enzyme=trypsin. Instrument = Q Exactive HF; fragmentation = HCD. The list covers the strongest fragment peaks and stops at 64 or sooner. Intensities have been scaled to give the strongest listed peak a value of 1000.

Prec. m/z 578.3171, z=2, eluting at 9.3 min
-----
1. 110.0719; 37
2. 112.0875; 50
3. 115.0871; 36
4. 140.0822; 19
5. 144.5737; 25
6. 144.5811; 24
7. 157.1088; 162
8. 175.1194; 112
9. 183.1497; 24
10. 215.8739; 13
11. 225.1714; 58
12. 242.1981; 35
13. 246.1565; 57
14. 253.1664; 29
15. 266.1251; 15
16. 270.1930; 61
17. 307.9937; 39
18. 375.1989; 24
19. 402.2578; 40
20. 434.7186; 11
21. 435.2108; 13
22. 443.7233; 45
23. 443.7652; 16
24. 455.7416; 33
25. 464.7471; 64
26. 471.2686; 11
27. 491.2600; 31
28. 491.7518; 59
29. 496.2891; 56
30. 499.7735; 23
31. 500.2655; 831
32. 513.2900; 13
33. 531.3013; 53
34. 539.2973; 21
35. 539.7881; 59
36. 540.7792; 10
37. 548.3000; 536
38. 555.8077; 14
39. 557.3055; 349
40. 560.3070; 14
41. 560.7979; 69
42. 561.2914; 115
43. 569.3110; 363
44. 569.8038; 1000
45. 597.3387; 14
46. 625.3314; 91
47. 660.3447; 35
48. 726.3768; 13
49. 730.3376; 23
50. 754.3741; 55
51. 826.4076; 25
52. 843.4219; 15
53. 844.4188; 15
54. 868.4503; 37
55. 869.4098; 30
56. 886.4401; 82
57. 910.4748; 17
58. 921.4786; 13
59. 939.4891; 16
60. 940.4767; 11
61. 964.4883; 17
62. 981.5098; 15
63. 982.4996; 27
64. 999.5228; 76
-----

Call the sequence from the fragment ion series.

The precursor ion at m/z 578.3171 carries charge 2+, so its neutral mass is 1154.620 Da.

With water plus a proton (19.018) as the starting point, the y ladder from the C-terminus reads:
y1 175.1194: +156.1016 = R
y2 246.1565: +71.0371 = A
y3 402.2578: +156.1013 = R
y4 531.3013: +129.0435 = E
y5 660.3447: +129.0434 = E
y7 886.4401: +226.0954 = maybe E + P; order not shown
y8 999.5228: +113.0827 = L/I
From the final y ion to the whole peptide (MH+): 156.10 = R

b series, read from the N-terminus, beginning at a proton (1.007):
b2 270.1930: +269.1857 = maybe L/I + R; order not shown
b4 496.2891: +226.0961 = maybe E + P; order not shown
b5 625.3314: +129.0423 = E
b6 754.3741: +129.0427 = E
b7 910.4748: +156.1007 = R
b8 981.5098: +71.0350 = A
Taking water and the last b ion from MH+ leaves 156.11 = R

Combined: RL[gap 226.0961]EERAR. These steps give only the mass of each gap. Mass does not tell L from I, so L stands for either.

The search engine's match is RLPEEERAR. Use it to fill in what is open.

226.0961 Da is PE, whose residues add up to 226.095.
Whole peptide: calculated 1154.616 Da, measured 1154.620.

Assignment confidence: 99%
Explained peaks: 112.0875 -> imm R-NH3 | 157.1088 -> y1-H2O | 175.1194 -> y1 | 242.1981 -> a2 | 246.1565 -> y2 | 253.1664 -> b2-NH3 | 270.1930 -> b2 | 402.2578 -> y3 | 434.7186 -> y7-H2O^2 | 435.2108 -> y7-NH3^2 | 443.7233 -> y7^2 | 455.7416 -> b7^2 | 491.2600 -> b8^2 | 491.7518 -> y8-NH3^2 | 496.2891 -> b4 | 500.2655 -> y8^2 | 513.2900 -> y4-H2O | 531.3013 -> y4 | 569.3110 -> prec-H2O^2 | 569.8038 -> prec-NH3^2 | 597.3387 -> a5 | 625.3314 -> b5 | 660.3447 -> y5 | 726.3768 -> a6 | 754.3741 -> b6 | 869.4098 -> y7-NH3 | 886.4401 -> y7 | 910.4748 -> b7 | 964.4883 -> b8-NH3 | 981.5098 -> b8 | 982.4996 -> y8-NH3 | 999.5228 -> y8